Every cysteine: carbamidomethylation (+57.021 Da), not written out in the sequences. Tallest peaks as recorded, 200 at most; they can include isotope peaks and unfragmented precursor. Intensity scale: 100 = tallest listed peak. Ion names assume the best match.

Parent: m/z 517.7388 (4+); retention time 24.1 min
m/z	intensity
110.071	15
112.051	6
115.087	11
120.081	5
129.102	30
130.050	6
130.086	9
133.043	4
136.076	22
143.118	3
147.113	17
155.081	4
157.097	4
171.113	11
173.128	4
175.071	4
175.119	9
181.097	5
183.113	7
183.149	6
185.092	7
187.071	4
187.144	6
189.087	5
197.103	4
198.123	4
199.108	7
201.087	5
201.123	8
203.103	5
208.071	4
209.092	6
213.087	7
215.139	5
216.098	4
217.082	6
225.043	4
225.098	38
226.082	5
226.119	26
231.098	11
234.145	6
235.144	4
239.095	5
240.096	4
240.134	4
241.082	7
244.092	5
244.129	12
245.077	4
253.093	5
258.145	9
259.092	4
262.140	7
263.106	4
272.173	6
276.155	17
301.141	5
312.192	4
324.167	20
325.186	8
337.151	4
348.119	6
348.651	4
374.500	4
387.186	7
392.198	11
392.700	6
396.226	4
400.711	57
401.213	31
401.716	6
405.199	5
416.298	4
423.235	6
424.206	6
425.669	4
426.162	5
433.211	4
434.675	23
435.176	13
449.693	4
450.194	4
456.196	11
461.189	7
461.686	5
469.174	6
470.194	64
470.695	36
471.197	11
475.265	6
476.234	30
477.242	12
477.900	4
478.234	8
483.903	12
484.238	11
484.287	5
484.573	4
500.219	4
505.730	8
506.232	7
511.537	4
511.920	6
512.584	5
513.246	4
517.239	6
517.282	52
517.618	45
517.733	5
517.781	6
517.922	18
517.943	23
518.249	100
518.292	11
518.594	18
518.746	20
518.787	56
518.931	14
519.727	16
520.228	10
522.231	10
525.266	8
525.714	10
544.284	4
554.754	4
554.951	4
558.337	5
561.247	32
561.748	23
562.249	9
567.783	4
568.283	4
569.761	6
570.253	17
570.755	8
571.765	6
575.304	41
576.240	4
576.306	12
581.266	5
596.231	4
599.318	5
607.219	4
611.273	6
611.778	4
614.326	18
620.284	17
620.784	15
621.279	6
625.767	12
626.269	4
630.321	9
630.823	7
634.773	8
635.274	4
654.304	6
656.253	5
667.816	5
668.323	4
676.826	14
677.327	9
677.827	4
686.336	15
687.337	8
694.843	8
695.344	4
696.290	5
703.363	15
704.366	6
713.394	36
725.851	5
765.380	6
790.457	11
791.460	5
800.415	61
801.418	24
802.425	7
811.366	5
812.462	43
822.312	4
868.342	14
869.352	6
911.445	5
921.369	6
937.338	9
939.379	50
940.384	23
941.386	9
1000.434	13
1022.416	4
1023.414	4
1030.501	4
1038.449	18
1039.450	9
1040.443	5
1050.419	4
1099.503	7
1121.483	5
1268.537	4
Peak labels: y(1) +K 147.113; y(2) +E 276.155; y(3) +E 405.199; y(3)++ 203.103; y(4) +A 476.234; y(5) +V 575.304; y(6) +Q 703.363; y(7) +P 800.415; y(7)++ 400.711; y(9) +TE 1030.501; b(5) 581.266; b(6) +N(deam) 696.290; b(6)++ 348.651; b(8) +GD 868.342; b(8)++ 434.675; b(9) +A 939.379; b(9)++ 470.194; b(10) +V 1038.449; b(10)++ 519.727; b(11)++ +T 570.253; b(12) +E 1268.537; b(12)++ 634.773; y(1)-H2O 129.102; y(1)-NH3 130.086; y(2)-H2O 258.145; y(3)-H2O 387.186; y(6)-NH3 686.336; y(7)-NH3++ 392.198; y(8)-H2O 911.445; b(8)-H2O++ 425.669; b(8)-NH3++ 426.162; b(9)-H2O 921.369; b(9)-H2O++ 461.189; b(11)-H2O 1121.483; b(11)-H2O++ 561.247; b(12)-H2O++ 625.767; internal AV-CO 143.118; internal AV 171.113; internal VT-CO 173.128; internal VT-H2O 183.113; internal DA 187.071; internal PQ-CO 198.123; internal AE 201.087; internal VT 201.123; internal TE-H2O 213.087; internal EN(deam)-CO 217.082; internal PQ 226.119; internal TE 231.098; internal EE-H2O 241.082; internal GDA 244.092; internal EN(deam) 245.077; internal EE 259.092; internal PQV 325.186; internal PQVA 396.226; internal PQVAE 525.266; imm. H 110.071; y(7)-NH3++ 13C 392.700; y(7)++ 13C 401.213; y(7)++ 13C2 401.716; b(8)++ 13C 435.176; b(9)-H2O++ 13C 461.686; b(9)++ 13C 470.695; b(9)++ 13C2 471.197; y(4) 13C 477.242; b(10)++ 13C 520.228; b(11)-H2O++ 13C 561.748; b(11)-H2O++ 13C2 562.249; b(11)++ 13C 570.755; y(5) 13C 576.306; b(12)-H2O++ 13C 626.269; b(12)++ 13C 635.274; y(6)-NH3 13C 687.337; y(6) 13C 704.366; y(7) 13C 801.418; y(7) 13C2 802.425; b(8) 13C 869.352; b(9) 13C 940.384; b(9) 13C2 941.386; b(10) 13C 1039.450
Putative IDs:
1) KGHEEN(deam)GDAVTEPQVAEEK | good
Modified residues: deamidation on N6 | Chemical formula: C85H134N24O36 | Bond coverage: 13 of 18 | Source protein: ATP-binding cassette sub-family F member 2 (Abcf2, Q99LE6) | Residues: 25-43 | Order not shown by the fragments: K1-E5, G7-D8

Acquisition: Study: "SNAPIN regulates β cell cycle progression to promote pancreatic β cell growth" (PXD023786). Organism of origin: Mus musculus. Protein digestion was performed with trypsin. MS/MS on Orbitrap Fusion Lumos, fragmentation by HCD.